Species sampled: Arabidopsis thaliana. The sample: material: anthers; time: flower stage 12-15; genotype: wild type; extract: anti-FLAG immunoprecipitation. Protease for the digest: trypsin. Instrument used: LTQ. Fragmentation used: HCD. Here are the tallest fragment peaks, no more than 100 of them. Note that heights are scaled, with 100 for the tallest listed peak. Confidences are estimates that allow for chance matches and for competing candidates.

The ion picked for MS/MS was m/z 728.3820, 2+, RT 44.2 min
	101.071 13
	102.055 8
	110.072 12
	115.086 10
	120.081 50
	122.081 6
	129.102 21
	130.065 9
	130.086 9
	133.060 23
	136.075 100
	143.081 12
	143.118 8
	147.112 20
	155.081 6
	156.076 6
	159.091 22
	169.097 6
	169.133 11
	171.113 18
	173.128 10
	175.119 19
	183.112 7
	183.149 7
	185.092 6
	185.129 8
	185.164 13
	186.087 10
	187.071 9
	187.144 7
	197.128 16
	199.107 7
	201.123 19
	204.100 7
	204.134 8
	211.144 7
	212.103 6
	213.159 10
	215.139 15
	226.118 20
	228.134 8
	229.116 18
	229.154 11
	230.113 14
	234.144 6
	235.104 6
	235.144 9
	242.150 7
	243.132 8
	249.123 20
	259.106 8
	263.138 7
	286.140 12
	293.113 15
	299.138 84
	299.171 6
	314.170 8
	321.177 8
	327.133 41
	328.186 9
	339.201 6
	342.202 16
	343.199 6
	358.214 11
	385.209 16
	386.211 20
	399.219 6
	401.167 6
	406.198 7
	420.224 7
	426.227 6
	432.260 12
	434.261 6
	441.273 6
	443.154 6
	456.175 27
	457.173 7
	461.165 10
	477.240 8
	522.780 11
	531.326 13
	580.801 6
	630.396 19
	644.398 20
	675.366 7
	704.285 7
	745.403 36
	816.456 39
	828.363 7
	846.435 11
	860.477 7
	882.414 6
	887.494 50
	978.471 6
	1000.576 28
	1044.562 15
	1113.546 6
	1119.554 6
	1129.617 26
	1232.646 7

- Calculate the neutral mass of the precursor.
  Neutral mass = 2 × (m/z − 1.00728) = 1454.749 Da.

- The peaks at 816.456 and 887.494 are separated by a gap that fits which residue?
  The residue matching the gap of 71.038 is alanine (A), residue mass 71.037.

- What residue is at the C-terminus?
  That is arginine (R).

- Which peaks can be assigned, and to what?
  175.12 is y1 +R | 432.26 is y4 +SVA | 531.33 is y5 +V | 630.40 is y6 +V | 816.46 is y8 +AD | 887.49 is y9 +A | 1000.58 is y10 +L | 1129.62 is y11 +E | 327.13 is b2 +YY | 456.18 is b3 +E | 299.14 is a2 | 286.14 is internal-ADV | 314.17 is internal-ELA | 385.21 is internal-ELAA | 406.20 is internal-YEL | 102.06 is immonium E | 136.08 is immonium Y

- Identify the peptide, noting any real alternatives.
  YYELAADVVSVAR, 99%
Looks chimeric with: IDIVVC[Carbamidomethyl]NAAANPSTDPILSSK (3+, m/z 729.04): 147.11 is y1 | 229.12 is b2 | 234.14 is y2 | 321.18 is y3 | 342.20 is b3 | 434.26 is y4 | 441.27 is b4 | 644.40 is y6 | 1044.56 is y10